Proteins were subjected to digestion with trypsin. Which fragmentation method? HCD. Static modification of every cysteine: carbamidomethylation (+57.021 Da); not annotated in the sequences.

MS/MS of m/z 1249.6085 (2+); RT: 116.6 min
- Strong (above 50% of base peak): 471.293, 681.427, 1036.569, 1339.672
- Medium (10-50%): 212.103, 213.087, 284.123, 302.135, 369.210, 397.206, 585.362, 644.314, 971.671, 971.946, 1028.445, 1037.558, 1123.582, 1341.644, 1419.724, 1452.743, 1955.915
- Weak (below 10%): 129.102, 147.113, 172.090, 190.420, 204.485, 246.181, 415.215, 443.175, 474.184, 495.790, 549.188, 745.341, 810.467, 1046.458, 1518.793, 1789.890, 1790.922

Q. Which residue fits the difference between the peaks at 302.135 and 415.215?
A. The match is leucine or isoleucine (L/I): gap 113.080, residue mass 113.084.

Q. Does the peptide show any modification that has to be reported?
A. Nope.

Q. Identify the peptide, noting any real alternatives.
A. ETAIQTEDSAISESPEEPLPNLK (confident, 99%)

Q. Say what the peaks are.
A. 147.11 -> y1, 471.29 -> y4, 681.43 -> y6, 810.47 -> y7, 1036.57 -> y9, 1123.58 -> y10, 1339.67 -> y12, 1452.74 -> y13, 1955.92 -> y18, 302.14 -> b3, 415.22 -> b4, 644.31 -> b6, 1046.46 -> b10, 129.10 -> y1-H2O, 213.09 -> b2-H2O, 284.12 -> b3-H2O, 397.21 -> b4-H2O, 1028.45 -> b10-H2O, 212.10 -> int PN, 443.18 -> int ESPE, 474.18 -> int QTED

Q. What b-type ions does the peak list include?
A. b3, b4, b6 and b10.

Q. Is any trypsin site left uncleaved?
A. No site was missed.

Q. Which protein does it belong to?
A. Cordon-bleu protein-like 1 (COBLL1, Q53SF7), residues 775 to 797.